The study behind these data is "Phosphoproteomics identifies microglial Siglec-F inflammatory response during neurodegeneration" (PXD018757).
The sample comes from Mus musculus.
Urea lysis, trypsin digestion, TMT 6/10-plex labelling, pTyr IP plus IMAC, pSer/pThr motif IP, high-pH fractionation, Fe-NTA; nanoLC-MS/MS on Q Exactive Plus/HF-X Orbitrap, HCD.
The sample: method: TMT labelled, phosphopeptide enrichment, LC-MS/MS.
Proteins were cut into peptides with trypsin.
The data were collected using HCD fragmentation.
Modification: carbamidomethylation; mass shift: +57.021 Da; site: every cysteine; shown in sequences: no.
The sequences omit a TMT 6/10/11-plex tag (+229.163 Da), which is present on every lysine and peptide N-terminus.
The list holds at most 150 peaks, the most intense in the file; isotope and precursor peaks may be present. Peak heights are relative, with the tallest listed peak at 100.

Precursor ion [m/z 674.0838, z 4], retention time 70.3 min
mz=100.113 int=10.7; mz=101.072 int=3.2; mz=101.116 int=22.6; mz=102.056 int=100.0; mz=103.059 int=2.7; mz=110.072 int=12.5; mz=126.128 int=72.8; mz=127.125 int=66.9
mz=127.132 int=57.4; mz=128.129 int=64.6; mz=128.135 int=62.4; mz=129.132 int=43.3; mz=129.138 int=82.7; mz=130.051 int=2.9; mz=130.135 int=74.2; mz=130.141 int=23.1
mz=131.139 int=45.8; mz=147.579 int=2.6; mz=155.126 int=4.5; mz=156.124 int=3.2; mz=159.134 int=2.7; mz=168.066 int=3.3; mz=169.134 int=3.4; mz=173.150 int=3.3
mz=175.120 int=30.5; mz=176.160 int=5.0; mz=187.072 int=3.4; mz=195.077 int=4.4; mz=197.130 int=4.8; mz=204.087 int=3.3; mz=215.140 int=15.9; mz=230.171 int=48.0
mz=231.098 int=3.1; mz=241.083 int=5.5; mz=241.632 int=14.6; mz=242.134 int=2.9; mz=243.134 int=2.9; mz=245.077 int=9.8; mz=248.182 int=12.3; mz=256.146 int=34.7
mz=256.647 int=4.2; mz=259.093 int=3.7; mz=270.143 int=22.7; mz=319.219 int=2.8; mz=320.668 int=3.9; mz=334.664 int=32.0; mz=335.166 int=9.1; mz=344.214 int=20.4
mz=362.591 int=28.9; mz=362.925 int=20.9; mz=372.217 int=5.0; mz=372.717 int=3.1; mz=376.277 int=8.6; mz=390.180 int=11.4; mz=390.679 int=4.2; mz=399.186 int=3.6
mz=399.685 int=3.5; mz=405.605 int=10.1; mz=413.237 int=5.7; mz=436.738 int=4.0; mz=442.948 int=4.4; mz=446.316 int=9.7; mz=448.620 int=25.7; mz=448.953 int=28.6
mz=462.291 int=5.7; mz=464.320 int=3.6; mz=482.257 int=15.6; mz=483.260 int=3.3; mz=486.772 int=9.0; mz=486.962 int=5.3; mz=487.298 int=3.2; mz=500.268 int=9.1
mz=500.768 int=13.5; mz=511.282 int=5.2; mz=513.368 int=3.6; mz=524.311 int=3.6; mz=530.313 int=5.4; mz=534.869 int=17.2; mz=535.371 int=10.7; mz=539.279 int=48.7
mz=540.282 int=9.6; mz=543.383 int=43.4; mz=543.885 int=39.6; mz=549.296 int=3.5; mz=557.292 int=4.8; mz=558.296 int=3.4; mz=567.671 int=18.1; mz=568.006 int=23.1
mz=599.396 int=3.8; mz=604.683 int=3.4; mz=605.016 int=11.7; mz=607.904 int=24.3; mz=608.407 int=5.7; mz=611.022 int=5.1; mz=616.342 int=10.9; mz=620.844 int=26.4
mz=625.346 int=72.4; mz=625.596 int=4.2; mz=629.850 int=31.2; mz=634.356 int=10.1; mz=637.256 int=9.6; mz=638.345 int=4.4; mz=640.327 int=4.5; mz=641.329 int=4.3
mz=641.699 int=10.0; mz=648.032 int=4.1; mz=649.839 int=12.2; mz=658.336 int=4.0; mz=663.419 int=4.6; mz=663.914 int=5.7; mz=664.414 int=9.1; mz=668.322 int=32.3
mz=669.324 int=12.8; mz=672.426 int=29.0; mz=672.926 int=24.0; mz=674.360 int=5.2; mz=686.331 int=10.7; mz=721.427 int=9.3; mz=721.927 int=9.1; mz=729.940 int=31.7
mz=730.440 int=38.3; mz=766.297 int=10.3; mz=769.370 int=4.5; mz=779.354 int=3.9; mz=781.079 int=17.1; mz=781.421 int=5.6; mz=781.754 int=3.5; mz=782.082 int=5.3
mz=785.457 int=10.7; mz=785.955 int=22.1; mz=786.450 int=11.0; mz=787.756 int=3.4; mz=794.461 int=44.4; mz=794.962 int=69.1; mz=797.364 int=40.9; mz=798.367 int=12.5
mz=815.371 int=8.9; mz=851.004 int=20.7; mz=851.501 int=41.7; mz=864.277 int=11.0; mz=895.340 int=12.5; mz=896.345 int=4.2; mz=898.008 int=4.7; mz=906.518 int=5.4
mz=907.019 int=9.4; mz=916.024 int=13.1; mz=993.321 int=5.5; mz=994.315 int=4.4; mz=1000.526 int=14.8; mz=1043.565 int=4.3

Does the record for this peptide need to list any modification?
Yes. To report: phosphorylation on S3 and phosphorylation on S4.

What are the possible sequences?
GGS(+79.97)S(+79.97)GEELEDEEPVKKR, very high, 99%

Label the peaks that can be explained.
102.056  imm E
103.059  imm E isotope
126.128  tag reporter
127.125  tag reporter
127.132  tag reporter
128.129  tag reporter
128.135  tag reporter
129.132  tag reporter
129.138  tag reporter
130.135  tag reporter
130.141  tag reporter
131.139  tag reporter
175.120  y1
230.171  tag ion
344.214  b2
362.591  y5+++
362.925  y5+++ isotope
405.605  y6+++
413.237  b3-H3PO4
448.620  y7+++
448.953  y7+++ isotope
486.962  y8+++
487.298  y8+++ isotope
534.869  y5-NH3++
535.371  y5-NH3++ isotope
543.383  y5++
543.885  y5++ isotope
567.671  y10+++
568.006  y10+++ isotope
599.396  y6-NH3++
607.904  y6++
608.407  y6++ isotope
637.256  b5-H3PO4
663.419  y7-H2O++
663.914  y7-NH3++
664.414  y7-NH3++ isotope
672.426  y7++
672.926  y7++ isotope
721.427  y8-NH3++
721.927  y8-NH3++ isotope
729.940  y8++
730.440  y8++ isotope
766.297  b6-H3PO4
785.457  y9-H2O++
785.955  y9-NH3++
786.450  y9-NH3++ isotope
794.461  y9++
794.962  y9++ isotope
851.004  y10++
851.501  y10++ isotope
864.277  b6
895.340  b7-H3PO4
896.345  b7-H3PO4 isotope
906.518  y11-H2O++
907.019  y11-NH3++
993.321  b7

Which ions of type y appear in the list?
y1, y5, y6, y7, y8, y9 and y10.

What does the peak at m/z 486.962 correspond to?
You are looking at y8+++ at m/z 486.962, which corresponds to the last 8 residues (DEEPVKKR), charge 3+.

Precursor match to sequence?
The m/z calculates to 674.0814, so the error is +3.5 ppm.